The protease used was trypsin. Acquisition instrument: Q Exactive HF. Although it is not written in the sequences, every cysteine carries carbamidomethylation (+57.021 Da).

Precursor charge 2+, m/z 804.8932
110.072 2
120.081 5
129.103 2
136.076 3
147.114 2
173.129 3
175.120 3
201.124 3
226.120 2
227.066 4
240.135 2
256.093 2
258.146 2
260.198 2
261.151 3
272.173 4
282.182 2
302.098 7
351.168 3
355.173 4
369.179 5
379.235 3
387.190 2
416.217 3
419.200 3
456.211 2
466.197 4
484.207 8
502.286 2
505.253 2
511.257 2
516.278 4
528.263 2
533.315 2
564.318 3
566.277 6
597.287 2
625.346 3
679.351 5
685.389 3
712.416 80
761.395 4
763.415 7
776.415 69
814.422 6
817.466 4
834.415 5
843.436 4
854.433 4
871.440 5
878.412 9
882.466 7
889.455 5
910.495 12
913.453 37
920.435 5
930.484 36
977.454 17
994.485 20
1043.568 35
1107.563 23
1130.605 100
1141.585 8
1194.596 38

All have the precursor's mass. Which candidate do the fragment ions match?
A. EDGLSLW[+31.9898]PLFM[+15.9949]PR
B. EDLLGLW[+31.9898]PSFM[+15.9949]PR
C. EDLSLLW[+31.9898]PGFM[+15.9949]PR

A = EDGLSLW[+31.9898]PLFM[+15.9949]PR.

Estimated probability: 90%
Assignments:
120.08 → imm(F)
175.12 → y1
227.07 → b2-H2O
240.14 → int GLS-H2O
258.15 → int GLS
272.17 → y2
302.10 → b3
484.21 → b5-H2O
566.28 → y4
597.29 → b6-H2O
679.35 → y5
712.42 → y6-CH4SO
776.42 → y6
930.48 → y7-CH4SO
977.45 → y7-NH3
994.49 → y7
1043.57 → y8-CH4SO
1107.56 → y8
1130.61 → y9-CH4SO
1194.60 → y9